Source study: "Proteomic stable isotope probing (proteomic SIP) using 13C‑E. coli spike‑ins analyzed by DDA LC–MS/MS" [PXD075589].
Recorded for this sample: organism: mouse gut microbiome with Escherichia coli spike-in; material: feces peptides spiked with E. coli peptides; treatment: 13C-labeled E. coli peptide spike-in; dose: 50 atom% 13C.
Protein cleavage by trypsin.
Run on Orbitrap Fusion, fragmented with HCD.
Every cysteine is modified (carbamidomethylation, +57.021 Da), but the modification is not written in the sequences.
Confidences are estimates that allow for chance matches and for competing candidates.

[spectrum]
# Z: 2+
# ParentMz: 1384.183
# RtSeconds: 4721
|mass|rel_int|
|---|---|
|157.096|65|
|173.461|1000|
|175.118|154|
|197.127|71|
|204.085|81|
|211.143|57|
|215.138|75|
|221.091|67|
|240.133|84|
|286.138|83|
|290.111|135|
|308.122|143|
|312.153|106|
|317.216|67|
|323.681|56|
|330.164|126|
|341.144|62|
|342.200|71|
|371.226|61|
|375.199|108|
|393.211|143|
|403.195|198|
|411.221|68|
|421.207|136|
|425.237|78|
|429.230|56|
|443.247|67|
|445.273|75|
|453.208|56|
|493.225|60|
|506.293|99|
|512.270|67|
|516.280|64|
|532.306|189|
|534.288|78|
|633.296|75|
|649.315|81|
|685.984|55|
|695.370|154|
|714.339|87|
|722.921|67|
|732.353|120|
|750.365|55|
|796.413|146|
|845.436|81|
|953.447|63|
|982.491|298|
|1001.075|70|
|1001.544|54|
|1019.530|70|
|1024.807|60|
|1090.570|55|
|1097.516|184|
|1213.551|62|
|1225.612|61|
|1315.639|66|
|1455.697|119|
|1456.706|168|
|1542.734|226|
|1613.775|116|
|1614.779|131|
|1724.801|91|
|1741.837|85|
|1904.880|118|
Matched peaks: y3 at 317.216 | y4 at 445.273 | y5 at 532.306 | y6 at 695.370 | y7 at 796.413 | y8 at 982.491 | y9 at 1097.516 | y13 at 1455.697 | y14 at 1542.734 | y15 at 1613.775 | y16 at 1741.837 | y17 at 1904.880 | b2 at 221.091 | b3 at 308.122 | b4 at 421.207 | b5 at 534.288 | b6 at 649.315 | b7 at 750.365 | b11 at 1225.612 | b14 at 1456.706 | y16-17 at 1724.801 | b3-18 at 290.111 | b4-18 at 403.195 | b5-18 at 516.280 | b7-18 at 732.353 | b8-18 at 845.436 | a4 at 393.211 | a5 at 506.293 | internal TI-18 at 197.127 | internal TI at 215.138 | internal IDT-18 at 312.153 | internal IDT at 330.164 | internal IID at 342.200 | internal GSII at 371.226 | internal SIID at 429.230 | internal IIDT at 443.247 | internal DTIY at 493.225 | y15 M+1 at 1614.779
Peptide call: YGSIIDTIYQASGSTIDWTYSQGIK
Confidence: very strong
Monoisotopic mass: 2766.3388 Da; Share of listed intensity explained: 61%; Neutral mass: 2766.351 Da; Order taken from the database: Y1-G2, G13-S14, T15-I16, G23-K25